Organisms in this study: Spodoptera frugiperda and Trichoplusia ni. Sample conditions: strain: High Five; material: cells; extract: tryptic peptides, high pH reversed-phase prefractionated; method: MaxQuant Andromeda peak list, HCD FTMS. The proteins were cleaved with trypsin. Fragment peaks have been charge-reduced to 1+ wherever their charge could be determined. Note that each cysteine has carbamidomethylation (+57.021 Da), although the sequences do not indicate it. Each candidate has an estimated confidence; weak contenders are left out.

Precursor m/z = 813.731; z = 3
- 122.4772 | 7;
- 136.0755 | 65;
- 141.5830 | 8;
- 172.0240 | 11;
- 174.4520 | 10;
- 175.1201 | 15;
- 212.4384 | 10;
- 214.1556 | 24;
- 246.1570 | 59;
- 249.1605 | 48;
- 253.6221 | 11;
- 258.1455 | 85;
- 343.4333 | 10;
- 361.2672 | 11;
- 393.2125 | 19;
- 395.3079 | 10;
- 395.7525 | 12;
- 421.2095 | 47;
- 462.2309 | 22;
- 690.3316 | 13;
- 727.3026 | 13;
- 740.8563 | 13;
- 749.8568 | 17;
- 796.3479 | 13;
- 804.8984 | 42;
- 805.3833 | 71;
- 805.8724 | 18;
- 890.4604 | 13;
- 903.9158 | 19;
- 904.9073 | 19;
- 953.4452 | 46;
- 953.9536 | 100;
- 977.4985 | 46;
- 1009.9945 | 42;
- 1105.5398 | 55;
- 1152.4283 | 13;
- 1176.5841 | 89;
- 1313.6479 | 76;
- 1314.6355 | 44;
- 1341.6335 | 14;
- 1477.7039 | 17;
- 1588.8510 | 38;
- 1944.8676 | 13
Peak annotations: 175.1201 is y1 +R | 246.1570 is y2 +A | 462.2309 is y4 +TD | 890.4604 is y8 | 977.4985 is y9 +S | 1105.5398 is y10 +Q | 1176.5841 is y11 +A | 1313.6479 is y12 +H | 903.9158 is y16++ | 953.4452 is y17++ +V | 1009.9945 is y18++ +I | 258.1455 is b3 +SGI | 421.2095 is b4 +Y | 393.2125 is y7-H2O++ | 136.0755 is imm(Y) | 953.9536 is y17++ M+1
First choice: SGIYIVDNTYHAQSSLLDTDAR (99%)
Chemical formula: C105H163N29O38
Cleavages seen: 12 of 21
Protein: Hermansky-Pudlak syndrome 5 protein homolog (LOC113500010, A0A7E5W720)
Position in protein: 458-479
Organism: Trichoplusia ni